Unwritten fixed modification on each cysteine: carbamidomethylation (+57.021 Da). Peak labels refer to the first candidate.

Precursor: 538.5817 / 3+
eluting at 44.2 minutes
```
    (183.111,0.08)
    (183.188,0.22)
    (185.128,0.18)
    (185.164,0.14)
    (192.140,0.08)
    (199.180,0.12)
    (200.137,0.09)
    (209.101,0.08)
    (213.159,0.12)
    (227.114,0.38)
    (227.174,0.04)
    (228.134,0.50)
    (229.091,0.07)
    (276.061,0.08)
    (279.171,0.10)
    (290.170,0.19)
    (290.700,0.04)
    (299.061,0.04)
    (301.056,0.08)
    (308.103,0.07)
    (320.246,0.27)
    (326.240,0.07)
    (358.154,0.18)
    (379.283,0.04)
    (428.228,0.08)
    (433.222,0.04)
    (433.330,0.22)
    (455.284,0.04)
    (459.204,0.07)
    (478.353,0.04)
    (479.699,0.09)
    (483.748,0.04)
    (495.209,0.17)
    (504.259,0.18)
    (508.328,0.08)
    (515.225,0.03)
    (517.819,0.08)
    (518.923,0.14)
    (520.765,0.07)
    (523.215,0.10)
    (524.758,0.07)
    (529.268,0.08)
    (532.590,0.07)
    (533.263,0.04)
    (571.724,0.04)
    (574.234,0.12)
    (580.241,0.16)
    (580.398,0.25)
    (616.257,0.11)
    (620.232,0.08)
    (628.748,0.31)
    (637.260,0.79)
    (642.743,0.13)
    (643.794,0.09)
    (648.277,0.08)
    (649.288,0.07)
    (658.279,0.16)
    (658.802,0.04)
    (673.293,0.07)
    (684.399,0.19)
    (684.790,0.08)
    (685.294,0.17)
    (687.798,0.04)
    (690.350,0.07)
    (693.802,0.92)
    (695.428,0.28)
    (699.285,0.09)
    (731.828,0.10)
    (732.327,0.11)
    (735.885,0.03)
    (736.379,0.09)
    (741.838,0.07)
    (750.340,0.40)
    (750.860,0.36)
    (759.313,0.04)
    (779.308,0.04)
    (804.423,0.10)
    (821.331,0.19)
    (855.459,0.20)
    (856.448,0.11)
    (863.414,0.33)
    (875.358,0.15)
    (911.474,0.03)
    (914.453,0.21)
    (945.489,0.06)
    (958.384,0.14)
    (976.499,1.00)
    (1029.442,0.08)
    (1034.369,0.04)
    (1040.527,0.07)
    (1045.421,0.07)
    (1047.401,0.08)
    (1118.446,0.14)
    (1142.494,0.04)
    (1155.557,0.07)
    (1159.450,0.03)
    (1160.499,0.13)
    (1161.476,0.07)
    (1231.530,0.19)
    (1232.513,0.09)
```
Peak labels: y11++ (693.802) | y10++ (637.260) | b2 (228.134) | y12++ (750.340) | y2 (227.114) | y10-NH3++ (628.748) | y6 (821.331) | y3 (358.154) | y4 (495.209) | y11-NH3++ (685.294) | y5 (658.279) | y9++ (580.241) | y7 (958.384) | y8++ (523.215) | y7++ (479.699) | a2 (200.137) | y2-H2O (209.101) | y11-H2O++ (684.790) | y12-NH3++ (741.838) | y8 (1045.421) | y9-NH3++ (571.724) | y9 (1159.450)
Proposed sequence: [+43.0058]-ALLNNSHYYHMAH (confidence 99%)
Chemical formula: C71H100N22O20S
Calculated monoisotopic mass: 1612.7205 Da
Error: +1.7 ppm
Bond coverage: 11 of 12
Protein: Dihydrolipoyl dehydrogenase, mitochondrial (DLD, P09622)
Protein's organism: Homo sapiens
Observed mass: 1612.723 Da
Residues whose order the peaks leave open: A12-H13

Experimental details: Species of origin: Homo sapiens. Recorded for this sample: strain: BT-474; material: cultured breast cancer cells; extract: full proteome, hydrophilic strong anion exchange fractionation; fraction: 19. Spectra were acquired by HCD fragmentation.